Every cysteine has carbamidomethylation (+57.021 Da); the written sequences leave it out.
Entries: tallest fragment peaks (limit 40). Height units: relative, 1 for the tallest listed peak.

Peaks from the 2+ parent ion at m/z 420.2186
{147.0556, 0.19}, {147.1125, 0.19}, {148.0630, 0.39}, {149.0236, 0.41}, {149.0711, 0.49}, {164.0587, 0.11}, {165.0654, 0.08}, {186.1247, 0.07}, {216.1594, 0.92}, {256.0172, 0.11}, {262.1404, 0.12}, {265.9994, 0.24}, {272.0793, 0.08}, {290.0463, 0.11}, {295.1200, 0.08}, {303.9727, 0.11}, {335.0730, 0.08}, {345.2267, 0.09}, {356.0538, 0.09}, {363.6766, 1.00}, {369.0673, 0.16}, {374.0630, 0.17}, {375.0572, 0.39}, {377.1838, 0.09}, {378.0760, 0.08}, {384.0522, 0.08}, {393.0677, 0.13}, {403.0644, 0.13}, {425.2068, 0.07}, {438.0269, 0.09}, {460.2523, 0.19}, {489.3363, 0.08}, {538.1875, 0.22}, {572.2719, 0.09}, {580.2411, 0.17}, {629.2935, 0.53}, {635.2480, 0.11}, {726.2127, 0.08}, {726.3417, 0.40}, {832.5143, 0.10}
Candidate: LPGFYDK
Probability correct: 0.99
Modifications: none; Theoretical neutral mass: 838.4225 Da; Mass error: +0.2 ppm; Explained intensity: 31%; Bond coverage: 6 of 6; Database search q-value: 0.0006; Source protein: Uncharacterized protein misp3 (misp3, A0A8M1QUZ6); Position in protein: 507-513; Protein's organism: Danio rerio; Order taken from the database: none
Peaks accounted for:
363.6766: y6++
629.2935: y5
726.3417: y6
147.1125: y1
580.2411: PGFYD internal
262.1404: y2
572.2719: y4
425.2068: y3

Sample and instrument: The sample was obtained from Danio rerio. The sample: material: photoreceptor outer segments (retina); genotype: bbs1 knockout; time: adult, 5 months; extract: sucrose gradient enriched outer segments. Proteolytic enzyme: trypsin. Acquisition details: instrument Q Exactive HF, fragmentation HCD.